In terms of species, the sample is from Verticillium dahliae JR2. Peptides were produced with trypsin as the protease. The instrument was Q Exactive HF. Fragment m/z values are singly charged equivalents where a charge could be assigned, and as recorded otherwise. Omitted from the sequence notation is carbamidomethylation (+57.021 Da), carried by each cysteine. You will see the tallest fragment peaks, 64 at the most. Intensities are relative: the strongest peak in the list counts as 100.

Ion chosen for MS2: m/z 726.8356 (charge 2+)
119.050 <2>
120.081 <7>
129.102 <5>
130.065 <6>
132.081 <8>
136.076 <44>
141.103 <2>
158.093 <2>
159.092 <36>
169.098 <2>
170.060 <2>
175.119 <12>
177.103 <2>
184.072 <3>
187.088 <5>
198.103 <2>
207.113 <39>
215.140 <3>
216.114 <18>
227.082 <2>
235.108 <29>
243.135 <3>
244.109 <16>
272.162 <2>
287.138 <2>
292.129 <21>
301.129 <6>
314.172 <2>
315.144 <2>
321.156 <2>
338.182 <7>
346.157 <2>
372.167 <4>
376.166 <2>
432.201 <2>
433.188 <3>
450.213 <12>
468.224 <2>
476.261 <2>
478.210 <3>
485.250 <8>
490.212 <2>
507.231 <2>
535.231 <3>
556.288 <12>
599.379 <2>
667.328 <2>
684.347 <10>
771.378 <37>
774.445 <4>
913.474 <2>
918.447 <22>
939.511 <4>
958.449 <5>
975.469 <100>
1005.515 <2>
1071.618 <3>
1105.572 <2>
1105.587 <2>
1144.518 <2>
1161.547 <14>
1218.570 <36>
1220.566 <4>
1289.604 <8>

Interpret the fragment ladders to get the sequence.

Taking the precursor at m/z 726.8356 with its charge of 2+, we get a neutral mass of 1451.657 Da.

y series, reading in from the C-terminus, initial value water plus a proton (19.018):
y1 175.119: +156.101 = R
y2 338.182: +163.063 = Y
y3 485.250: +147.068 = F
y4 556.288: +71.038 = A
y5 684.347: +128.059 = Q
y6 771.378: +87.031 = S
y7 918.447: +147.069 = F
y8 975.469: +57.022 = G
y9 1161.547: +186.078 = W
y10 1218.570: +57.023 = G
y11 1289.604: +71.034 = A
How far from the last y ion to MH+? 163.06 = Y

Beginning at a proton (1.007), read the b ions from the N-terminus:
b2 235.108: +234.101 = a gap consistent with A + Y, or F + S, or H + P
b3 292.129: +57.021 = G
b4 478.210: +186.081 = W
b5 535.231: +57.021 = G

Sequence matched: YAGWGFSQAFYR (theoretical mass 1451.662 Da).

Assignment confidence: 0.99
Annotation: immonium F (120.081); immonium Y (136.076); y1-17 (158.093); immonium W (159.092); y1 (175.119); a2 (207.113); GW-28 internal (216.114); b2 (235.108); GW internal (244.109); b3 (292.129); GWG internal (301.129); AGW internal (315.144); y2-17 (321.156); y2 (338.182); AGWG internal (372.167); a4 (450.213); y3-17 (468.224); b4 (478.210); y3 (485.250); b5 (535.231); y4 (556.288); y5 (684.347); y6 (771.378); y7 (918.447); y8-17 (958.449); y8 (975.469); y9-17 (1144.518); y9 (1161.547); y10 (1218.570); y11 (1289.604)